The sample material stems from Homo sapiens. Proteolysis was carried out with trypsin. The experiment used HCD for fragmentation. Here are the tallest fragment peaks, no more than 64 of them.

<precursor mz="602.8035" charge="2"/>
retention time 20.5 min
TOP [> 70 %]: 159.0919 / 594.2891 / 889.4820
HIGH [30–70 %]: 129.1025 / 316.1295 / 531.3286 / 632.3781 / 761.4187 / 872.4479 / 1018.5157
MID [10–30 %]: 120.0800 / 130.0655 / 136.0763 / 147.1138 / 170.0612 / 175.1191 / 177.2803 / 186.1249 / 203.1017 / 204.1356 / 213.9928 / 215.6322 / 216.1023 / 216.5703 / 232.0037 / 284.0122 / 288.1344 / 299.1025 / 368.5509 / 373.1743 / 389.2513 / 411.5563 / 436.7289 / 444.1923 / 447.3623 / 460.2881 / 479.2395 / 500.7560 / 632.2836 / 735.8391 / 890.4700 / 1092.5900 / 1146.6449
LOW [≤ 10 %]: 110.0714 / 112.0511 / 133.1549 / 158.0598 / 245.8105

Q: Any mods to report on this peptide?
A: No, none.

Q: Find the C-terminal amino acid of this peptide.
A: Lysine, written K.

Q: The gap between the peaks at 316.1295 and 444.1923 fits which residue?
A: Measured gap 128.0628 versus residue mass 128.0586: a match to glutamine (Q).

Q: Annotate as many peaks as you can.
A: {"y1-H2O": 129.10, "y1": 147.11, "immonium W": 159.09, "y2-H2O": 186.12, "y2": 204.14, "a2": 288.13, "b2": 316.13, "int ETAA": 373.17, "y4": 389.25, "y9-NH3 2+": 436.73, "b3": 444.19, "y5": 460.29, "y10-H2O 2+": 500.76, "y6": 531.33, "p-NH3 2+": 594.29, "y7": 632.38, "y8": 761.42, "y9-NH3": 872.45, "y9": 889.48, "y10": 1018.52}

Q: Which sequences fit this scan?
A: WEQETAAGKGK [99%]

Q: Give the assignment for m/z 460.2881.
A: m/z 460.2881, ion y5, the last 5 residues (AGKGK), charge 1+.